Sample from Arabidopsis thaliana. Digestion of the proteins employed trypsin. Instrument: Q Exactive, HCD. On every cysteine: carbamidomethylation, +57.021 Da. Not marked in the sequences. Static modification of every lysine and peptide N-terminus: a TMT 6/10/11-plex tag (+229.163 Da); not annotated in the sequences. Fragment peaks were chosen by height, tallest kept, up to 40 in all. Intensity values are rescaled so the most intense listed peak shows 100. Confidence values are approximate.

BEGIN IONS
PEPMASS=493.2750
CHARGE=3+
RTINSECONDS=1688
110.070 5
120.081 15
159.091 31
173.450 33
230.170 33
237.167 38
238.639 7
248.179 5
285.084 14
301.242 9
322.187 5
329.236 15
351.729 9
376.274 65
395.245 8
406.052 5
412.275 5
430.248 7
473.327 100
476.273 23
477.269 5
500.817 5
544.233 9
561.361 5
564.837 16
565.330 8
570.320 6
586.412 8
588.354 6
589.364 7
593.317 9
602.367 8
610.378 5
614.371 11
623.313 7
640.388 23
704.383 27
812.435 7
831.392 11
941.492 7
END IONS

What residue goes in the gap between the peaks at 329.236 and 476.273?
It works out to 147.037, which fits methionine (M) with oxidation (residue mass 147.035).

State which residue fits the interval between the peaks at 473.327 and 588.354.
Here the gap is 115.027, a match for aspartate (D) with its residue mass of 115.027.

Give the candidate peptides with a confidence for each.
- VM[+15.9949]LDWDPK 99%

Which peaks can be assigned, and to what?
  376.274 y1
  473.327 y2
  237.167 y2++
  588.354 y3
  329.236 b1
  476.273 b2
  704.383 b4
  412.275 b2-CH4SO
  640.388 b4-CH4SO
  941.492 b6-CH4SO
  301.242 a1
  561.361 a3
  159.091 imm W
  230.170 whole tag

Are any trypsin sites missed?
None were missed.

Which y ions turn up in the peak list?
y1, y2 and y3.

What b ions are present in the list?
b1, b2 and b4.